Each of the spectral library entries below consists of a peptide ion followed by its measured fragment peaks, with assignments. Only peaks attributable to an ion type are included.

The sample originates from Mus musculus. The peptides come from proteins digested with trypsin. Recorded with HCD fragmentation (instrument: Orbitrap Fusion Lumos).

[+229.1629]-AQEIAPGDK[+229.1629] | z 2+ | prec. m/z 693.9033
230.170 52 cleaved tag
258.109 2 int(QE)
273.212 13 a1
301.207 20 b1
371.193 2 int(QEI)
376.276 50 y1
401.271 6 a2
429.266 23 b2
491.303 5 y2
530.314 23 a3
541.281 1 b3-NH3
548.324 5 y3
558.309 71 b3
627.368 2 y4-H2O
643.398 15 a4
645.377 100 y4
671.393 59 b4
684.897 3 prec-H2O^2
685.390 6 prec-NH3^2
698.402 1 y5-H2O
714.435 6 a5
716.414 41 y5
725.403 1 b5-NH3
742.430 62 b5
829.498 14 y6
839.484 1 b6
896.500 2 b7
940.530 4 y7-H2O
958.540 9 y7
1011.530 21 b8
1069.573 4 y8-NH3
1086.599 8 y8
Reliability: 99%

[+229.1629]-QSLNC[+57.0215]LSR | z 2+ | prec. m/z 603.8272
133.043 17 imm C(cam)
158.093 15 y1-NH3
175.119 56 y1
230.170 100 cleaved tag
245.125 16 y2-NH3
262.151 8 y2
330.234 21 a1
358.229 27 b1
375.236 6 y3
388.166 6 int(LNC[+57.0215])
445.261 26 b2
475.198 6 int(SLNC[+57.0215])
518.240 5 y4-NH3
530.351 7 a3
535.267 9 y4
558.346 31 b3
594.822 24 prec-H2O^2
595.315 21 prec-NH3^2
632.283 11 y5-NH3
649.310 11 y5
672.389 70 b4
762.394 11 y6
804.425 27 a5
832.419 52 b5
849.425 57 y7
917.508 10 a6
945.502 17 b6
Reliability: 99%

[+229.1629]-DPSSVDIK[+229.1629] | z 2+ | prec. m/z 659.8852
185.092 5 int(PS)
230.170 86 cleaved tag
345.197 97 b1
376.276 64 y1
442.250 4 b2
486.220 13 int(PSSVD)
489.360 88 y2
529.282 6 b3
588.319 5 a4
604.386 26 y3
616.313 16 b4
650.876 8 prec-H2O^2
687.386 16 a5
697.372 4 b5-H2O
703.454 6 y4
715.381 11 b5
790.487 11 y5
830.408 77 b6
877.519 12 y6
943.493 13 b7
956.561 9 y7-H2O
974.571 100 y7
Reliability: 99%